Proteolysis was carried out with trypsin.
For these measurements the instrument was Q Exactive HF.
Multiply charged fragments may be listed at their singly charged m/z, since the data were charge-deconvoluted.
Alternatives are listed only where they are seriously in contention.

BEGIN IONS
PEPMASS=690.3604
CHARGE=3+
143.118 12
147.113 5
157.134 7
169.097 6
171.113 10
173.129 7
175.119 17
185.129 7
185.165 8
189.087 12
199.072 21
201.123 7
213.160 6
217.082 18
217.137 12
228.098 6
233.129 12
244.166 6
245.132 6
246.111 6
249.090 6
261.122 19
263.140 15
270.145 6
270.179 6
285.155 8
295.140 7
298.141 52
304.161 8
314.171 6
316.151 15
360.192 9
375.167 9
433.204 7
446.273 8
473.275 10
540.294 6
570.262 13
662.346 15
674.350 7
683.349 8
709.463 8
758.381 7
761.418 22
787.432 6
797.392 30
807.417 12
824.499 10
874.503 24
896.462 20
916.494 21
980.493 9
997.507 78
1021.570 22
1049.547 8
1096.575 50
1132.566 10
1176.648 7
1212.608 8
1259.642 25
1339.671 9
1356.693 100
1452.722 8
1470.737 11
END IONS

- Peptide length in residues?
  It contains 18 residues.

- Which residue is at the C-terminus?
  Arginine (R).

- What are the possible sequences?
  - DTVLGINPYVTVNLHEER [99%]

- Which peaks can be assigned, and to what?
  143.118 = int LG-CO, 171.113 = int LG, 173.129 = int TV-CO, 175.119 = y1, 185.165 = int VL-CO, 189.087 = a2, 199.072 = b2-H2O, 201.123 = int TV, 213.160 = int VL, 217.082 = b2, 233.129 = int PY-CO, 261.122 = int PY, 263.140 = int YV, 270.179 = int VLG, 285.155 = int GIN, 298.141 = b3-H2O, 304.161 = y2, 316.151 = b3, 360.192 = int PYV, 375.167 = int NPY, 433.204 = y3, 570.262 = y4, 674.350 = int PYVTVN, 683.349 = y5, 797.392 = y6, 896.462 = y7, 997.507 = y8, 1096.575 = y9, 1259.642 = y10, 1339.671 = y11-NH3, 1356.693 = y11, 1452.722 = y12-H2O, 1470.737 = y12

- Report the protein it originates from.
  Adenylyltransferase/sulfurtransferase MoeZ (moeZ, A0ABY3Z0B4), residues 135 to 152.